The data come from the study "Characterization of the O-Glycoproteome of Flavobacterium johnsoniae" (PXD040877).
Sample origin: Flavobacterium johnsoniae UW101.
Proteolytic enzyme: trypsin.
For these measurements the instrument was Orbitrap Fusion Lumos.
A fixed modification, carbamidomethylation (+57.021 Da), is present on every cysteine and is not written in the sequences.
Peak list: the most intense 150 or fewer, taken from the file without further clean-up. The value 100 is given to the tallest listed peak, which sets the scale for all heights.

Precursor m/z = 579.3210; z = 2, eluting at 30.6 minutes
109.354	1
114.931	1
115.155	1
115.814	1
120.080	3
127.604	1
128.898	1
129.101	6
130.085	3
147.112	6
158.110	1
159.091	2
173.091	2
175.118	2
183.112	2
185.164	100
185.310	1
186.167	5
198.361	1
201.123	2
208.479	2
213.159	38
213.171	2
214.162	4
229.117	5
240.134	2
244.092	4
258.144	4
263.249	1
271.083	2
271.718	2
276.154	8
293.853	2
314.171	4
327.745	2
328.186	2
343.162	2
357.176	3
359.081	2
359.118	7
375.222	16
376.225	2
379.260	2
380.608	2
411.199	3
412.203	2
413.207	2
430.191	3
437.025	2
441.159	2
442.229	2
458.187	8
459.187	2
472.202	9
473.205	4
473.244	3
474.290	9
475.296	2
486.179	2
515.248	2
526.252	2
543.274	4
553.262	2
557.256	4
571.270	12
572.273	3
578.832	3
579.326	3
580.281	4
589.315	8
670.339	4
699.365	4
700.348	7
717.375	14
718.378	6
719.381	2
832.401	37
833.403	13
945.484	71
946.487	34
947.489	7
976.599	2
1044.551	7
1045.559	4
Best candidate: LVLDQDVVEK 99%
Monoisotopic mass: 1156.6340 Da
Bonds covered: 9 of 9
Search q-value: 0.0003
Source protein: Translocation and assembly module TamB C-terminal domain-containing protein (Fjoh_1899, A5FIP0)
Taxon: Flavobacterium johnsoniae
Measured neutral mass: 1156.627 Da
Assigned peaks:
185.164: a2
945.484: y8
213.159: b2
832.401: y7
946.487: y8 isotope
375.222: y3
717.375: y6
833.403: y7 isotope
474.290: y4
472.202: internal-LDQD
458.187: internal-DQDV
276.154: y2
589.315: y5
359.118: internal-DQD
700.348: y6-NH3
1044.551: y9
947.489: y8 2nd isotope
718.378: y6 isotope
147.112: y1
129.101: y1-H2O
186.167: a2 isotope
229.117: internal-LD
258.144: y2-H2O
214.162: b2 isotope
244.092: internal-DQ
314.171: internal-DVV
1045.559: y9 isotope
699.365: y6-H2O
473.205: internal-LDQD isotope
473.244: y8++
357.176: internal-LDQ
579.326: precursor++
130.085: y1-NH3
442.229: internal-QDVV
343.162: internal-QDV
719.381: y6 2nd isotope
459.187: internal-DQDV isotope
201.123: internal-LD-CO
376.225: y3 isotope
475.296: y4 isotope
328.186: internal-VLD